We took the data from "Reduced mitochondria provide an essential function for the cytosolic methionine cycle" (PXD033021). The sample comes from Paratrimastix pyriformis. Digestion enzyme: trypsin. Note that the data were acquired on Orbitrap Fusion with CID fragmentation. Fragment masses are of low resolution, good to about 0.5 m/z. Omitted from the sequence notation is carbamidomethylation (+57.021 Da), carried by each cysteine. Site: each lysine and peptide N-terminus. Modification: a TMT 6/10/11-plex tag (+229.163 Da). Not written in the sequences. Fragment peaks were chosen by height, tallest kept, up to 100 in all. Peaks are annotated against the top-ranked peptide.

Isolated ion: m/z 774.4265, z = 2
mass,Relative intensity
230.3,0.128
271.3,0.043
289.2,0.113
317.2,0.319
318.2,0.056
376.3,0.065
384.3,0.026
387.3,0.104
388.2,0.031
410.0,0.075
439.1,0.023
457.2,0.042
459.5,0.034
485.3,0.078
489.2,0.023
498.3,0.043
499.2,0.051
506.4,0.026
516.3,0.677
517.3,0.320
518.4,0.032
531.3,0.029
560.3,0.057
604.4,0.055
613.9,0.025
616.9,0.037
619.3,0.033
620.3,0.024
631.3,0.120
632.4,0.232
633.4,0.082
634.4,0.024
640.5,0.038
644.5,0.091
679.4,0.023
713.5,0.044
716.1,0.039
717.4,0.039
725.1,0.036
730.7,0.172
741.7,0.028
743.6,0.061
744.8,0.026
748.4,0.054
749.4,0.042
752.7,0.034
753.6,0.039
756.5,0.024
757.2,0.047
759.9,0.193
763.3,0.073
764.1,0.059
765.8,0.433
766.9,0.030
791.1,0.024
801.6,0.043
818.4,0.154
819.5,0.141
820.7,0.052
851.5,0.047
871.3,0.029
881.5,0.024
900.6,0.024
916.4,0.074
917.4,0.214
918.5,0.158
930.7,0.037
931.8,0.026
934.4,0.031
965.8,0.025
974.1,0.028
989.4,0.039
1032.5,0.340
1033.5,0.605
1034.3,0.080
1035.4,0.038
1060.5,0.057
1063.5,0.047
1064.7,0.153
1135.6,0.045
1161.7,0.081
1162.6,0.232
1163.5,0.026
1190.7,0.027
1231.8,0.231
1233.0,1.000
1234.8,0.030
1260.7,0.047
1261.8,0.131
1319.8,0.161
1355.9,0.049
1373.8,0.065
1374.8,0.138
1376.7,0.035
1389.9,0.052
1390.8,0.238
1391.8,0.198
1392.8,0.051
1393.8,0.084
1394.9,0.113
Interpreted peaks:
- y2-NH3, 271.3
- a1, 289.2
- b1, 317.2
- y3, 387.3
- y3 iso1, 388.2
- b3, 485.3
- y4-H2O, 498.3
- y4, 516.3
- a4, 604.4
- y5, 631.3
- b4, 632.4
- b4 iso1, 633.4
- y6-NH3, 713.5
- y6, 730.7
- prec-H2O 2+, 765.8
- b5, 818.4
- y7, 916.4
- b6, 917.4
- b6 iso1, 918.5
- b7, 1032.5
- y8, 1063.5
- b8, 1161.7
- y10, 1231.8
- b9, 1260.7
- b10, 1373.8
Assignment: SPAFWVDEVLR 0.99
Mods: only the fixed ones
Elemental formula: C70[13C]4H111N16[15N]O19
Theoretical neutral mass: 1546.8347 Da
Cleavages seen: 9 of 10
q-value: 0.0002
Residues the ladder does not order: P2-A3